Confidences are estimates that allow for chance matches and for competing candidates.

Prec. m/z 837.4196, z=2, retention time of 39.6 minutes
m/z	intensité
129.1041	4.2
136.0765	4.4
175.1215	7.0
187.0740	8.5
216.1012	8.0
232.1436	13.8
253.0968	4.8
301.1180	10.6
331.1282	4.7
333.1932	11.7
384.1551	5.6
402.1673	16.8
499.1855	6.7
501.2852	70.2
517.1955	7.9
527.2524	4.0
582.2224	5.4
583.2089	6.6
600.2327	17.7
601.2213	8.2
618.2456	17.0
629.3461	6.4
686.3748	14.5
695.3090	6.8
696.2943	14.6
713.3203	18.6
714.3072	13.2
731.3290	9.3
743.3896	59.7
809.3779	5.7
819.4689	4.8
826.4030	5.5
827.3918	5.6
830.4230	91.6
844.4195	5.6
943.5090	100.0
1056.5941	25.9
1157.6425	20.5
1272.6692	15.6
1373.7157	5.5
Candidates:
1) DANTDTILSGGQPATGR (confidence 0.99)
Modifications: none; Theoretical neutral mass: 1672.8016 Da; Error: +13.7 ppm; Matched intensity: 89%; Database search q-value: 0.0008; Protein match: DNA-directed RNA polymerase subunit beta' (rpoC, A0A1D2KGW4); Position in protein: 1101-1117; Precursor neutral mass: 1672.825 Da; Residues whose order the peaks leave open: D1-A2, P13-A14
Peak identities: 175.1215 -> y1; 232.1436 -> y2; 333.1932 -> y3; 501.2852 -> y5; 629.3461 -> y6; 743.3896 -> y8; 830.4230 -> y9; 943.5090 -> y10; 1056.5941 -> y11; 1157.6425 -> y12; 1272.6692 -> y13; 1373.7157 -> y14; 187.0740 -> b2; 301.1180 -> b3; 402.1673 -> b4; 517.1955 -> b5; 618.2456 -> b6; 731.3290 -> b7; 844.4195 -> b8; 384.1551 -> b4-H2O; 499.1855 -> b5-H2O; 600.2327 -> b6-H2O; 601.2213 -> b6-NH3; 713.3203 -> b7-H2O; 714.3072 -> b7-NH3; 826.4030 -> b8-H2O; 827.3918 -> b8-NH3; 216.1012 -> internal NT; 331.1282 -> internal NTD

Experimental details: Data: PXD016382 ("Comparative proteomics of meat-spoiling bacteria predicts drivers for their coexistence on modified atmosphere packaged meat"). Sample details: material: bacterial cells; medium: meat simulation medium; time: exponential growth phase. Proteolytic enzyme: trypsin. Instrument: Q Exactive HF-X, HCD.